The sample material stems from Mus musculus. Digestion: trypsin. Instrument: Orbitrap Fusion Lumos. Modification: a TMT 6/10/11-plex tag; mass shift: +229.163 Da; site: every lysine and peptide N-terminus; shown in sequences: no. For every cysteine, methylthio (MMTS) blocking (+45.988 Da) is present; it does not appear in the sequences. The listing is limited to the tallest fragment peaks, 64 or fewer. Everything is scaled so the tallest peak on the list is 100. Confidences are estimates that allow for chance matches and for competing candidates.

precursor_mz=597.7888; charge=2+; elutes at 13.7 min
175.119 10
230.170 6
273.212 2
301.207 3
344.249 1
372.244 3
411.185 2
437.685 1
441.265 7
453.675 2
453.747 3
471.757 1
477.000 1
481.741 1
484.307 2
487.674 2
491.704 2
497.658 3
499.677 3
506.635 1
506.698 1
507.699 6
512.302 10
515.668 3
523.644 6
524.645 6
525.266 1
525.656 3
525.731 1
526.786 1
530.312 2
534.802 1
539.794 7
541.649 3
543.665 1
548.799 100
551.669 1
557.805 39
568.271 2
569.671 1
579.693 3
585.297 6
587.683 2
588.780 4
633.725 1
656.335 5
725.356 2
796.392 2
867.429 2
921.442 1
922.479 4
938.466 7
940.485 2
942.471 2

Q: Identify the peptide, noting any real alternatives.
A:
* AAS[Phospho]APPTDR (99%)

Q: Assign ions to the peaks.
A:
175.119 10 y1
230.170 6 tag ion
273.212 2 a1
301.207 3 b1
344.249 1 a2
372.244 3 b2
411.185 2 internal-PPTD
437.685 1 n/a
441.265 7 b3-H3PO4
453.675 2 n/a
453.747 3 n/a
471.757 1 n/a
477.000 1 n/a
481.741 1 n/a
484.307 2 n/a
487.674 2 n/a
491.704 2 n/a
497.658 3 n/a
499.677 3 n/a
506.635 1 n/a
506.698 1 n/a
507.699 6 n/a
512.302 10 b4-H3PO4
515.668 3 n/a
523.644 6 n/a
524.645 6 n/a
525.266 1 n/a
525.656 3 n/a
525.731 1 n/a
526.786 1 n/a
530.312 2 n/a
534.802 1 n/a
539.794 7 n/a
541.649 3 n/a
543.665 1 n/a
548.799 100 p-H3PO4^2
551.669 1 n/a
557.805 39 n/a
568.271 2 y5-NH3
569.671 1 n/a
579.693 3 n/a
585.297 6 y5
587.683 2 n/a
588.780 4 p-H2O^2
633.725 1 n/a
656.335 5 y6
725.356 2 y7-H3PO4
796.392 2 y8-H3PO4
867.429 2 n/a
921.442 1 n/a
922.479 4 b8-H3PO4
938.466 7 n/a
940.485 2 n/a
942.471 2 n/a

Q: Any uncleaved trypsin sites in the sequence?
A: Count: 0.